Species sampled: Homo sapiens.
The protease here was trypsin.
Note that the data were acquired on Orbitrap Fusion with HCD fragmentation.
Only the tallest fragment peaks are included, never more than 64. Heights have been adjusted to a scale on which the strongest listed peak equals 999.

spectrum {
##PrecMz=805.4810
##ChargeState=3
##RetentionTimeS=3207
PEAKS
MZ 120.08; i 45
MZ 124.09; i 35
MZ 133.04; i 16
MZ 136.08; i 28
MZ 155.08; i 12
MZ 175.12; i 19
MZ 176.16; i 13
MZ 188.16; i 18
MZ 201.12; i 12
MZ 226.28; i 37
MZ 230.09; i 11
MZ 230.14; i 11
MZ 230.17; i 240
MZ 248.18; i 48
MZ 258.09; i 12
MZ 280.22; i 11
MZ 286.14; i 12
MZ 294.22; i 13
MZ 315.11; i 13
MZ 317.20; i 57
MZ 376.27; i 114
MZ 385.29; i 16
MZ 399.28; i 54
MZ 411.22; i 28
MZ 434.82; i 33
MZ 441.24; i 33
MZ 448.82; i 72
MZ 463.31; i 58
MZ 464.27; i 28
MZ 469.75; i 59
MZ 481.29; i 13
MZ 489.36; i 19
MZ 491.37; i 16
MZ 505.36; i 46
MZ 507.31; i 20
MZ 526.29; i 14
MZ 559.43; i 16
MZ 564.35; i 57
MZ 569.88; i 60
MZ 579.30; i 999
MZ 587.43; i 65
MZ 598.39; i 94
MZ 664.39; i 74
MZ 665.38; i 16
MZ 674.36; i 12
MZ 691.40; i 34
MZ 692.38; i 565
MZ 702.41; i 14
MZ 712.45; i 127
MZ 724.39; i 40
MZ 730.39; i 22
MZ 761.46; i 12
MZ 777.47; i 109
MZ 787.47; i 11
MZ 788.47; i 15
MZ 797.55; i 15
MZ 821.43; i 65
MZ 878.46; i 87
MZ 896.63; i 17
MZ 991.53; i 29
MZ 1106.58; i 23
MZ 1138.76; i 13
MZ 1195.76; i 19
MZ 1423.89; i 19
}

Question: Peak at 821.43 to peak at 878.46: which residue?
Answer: The observed gap, 57.03, agrees with the residue mass of glycine (G), 57.02.

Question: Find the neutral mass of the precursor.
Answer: 2413.421 Da, obtained as 3 × (m/z − 1.00728).

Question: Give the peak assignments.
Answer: 376.27 [y1], 463.31 [y2], 564.35 [y3], 724.39 [y4], 821.43 [y5], 411.22 [y5(2+)], 878.46 [y6], 991.53 [y7], 1106.58 [y8], 587.43 [b1], 294.22 [b1(2+)], 797.55 [b3], 399.28 [b3(2+)], 896.63 [b4], 448.82 [b4(2+)], 505.36 [b5(2+)], 1138.76 [b6], 569.88 [b6(2+)], 1195.76 [b7], 598.39 [b7(2+)], 1423.89 [b9], 712.45 [b9(2+)], 559.43 [a1], 286.14 [int. GID], 315.11 [int. GPC(+57.02)], 133.04 [immonium C(cam)], 230.17 [tag ion]

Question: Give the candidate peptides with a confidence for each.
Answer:
1. (+229.16)-K(+229.16)PLVLEGIDLGPC(+57.02)TSK(+229.16) | 0.99

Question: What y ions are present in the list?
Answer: y1, y2, y3, y4, y5, y6, y7 and y8.

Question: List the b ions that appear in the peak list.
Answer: b1, b3, b4, b5, b6, b7 and b9.

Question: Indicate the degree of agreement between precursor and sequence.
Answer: m/z calculated: 805.4814. Resulting error: -0.5 ppm.